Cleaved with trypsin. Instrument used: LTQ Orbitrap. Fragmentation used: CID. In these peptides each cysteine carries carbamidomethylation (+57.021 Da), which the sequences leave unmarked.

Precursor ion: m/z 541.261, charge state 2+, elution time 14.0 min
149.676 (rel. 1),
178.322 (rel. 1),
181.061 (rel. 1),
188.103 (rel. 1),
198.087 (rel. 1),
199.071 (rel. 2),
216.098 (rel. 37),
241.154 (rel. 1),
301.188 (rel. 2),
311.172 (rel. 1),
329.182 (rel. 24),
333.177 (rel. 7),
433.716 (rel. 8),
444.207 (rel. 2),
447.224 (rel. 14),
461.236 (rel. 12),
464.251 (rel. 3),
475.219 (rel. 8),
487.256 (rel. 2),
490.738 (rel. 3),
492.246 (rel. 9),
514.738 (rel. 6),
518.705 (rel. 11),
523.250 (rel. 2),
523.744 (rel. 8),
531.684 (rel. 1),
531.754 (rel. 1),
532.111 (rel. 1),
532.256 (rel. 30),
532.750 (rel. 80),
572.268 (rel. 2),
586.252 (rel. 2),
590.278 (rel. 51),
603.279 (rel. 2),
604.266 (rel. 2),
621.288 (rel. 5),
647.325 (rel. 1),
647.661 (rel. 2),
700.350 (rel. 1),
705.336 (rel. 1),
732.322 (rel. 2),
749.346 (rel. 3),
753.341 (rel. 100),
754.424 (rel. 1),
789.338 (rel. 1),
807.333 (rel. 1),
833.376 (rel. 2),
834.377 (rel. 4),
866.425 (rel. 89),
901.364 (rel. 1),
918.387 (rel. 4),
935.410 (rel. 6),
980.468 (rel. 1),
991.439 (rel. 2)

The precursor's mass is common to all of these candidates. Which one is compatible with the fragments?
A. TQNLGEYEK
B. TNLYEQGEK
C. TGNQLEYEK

Answer: B

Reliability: 99%
Peaks accounted for: 188.10 (a2); 198.09 (b2-H2O); 199.07 (b2-NH3); 216.10 (b2); 301.19 (a3); 311.17 (b3-H2O); 329.18 (b3); 333.18 (y3); 433.72 (y7²⁺); 444.21 (y4-NH3); 461.24 (y4); 464.25 (a4); 475.22 (b4-NH3); 490.74 (y8²⁺); 492.25 (b4); 532.26 (prec-H2O²⁺); 532.75 (prec-NH3²⁺); 572.27 (y5-H2O); 590.28 (y5); 603.28 (b5-H2O); 604.27 (b5-NH3); 621.29 (b5); 732.32 (b6-NH3); 749.35 (b6); 753.34 (y6); 789.34 (b7-NH3); 866.43 (y7); 918.39 (b8-NH3); 935.41 (b8); 980.47 (y8)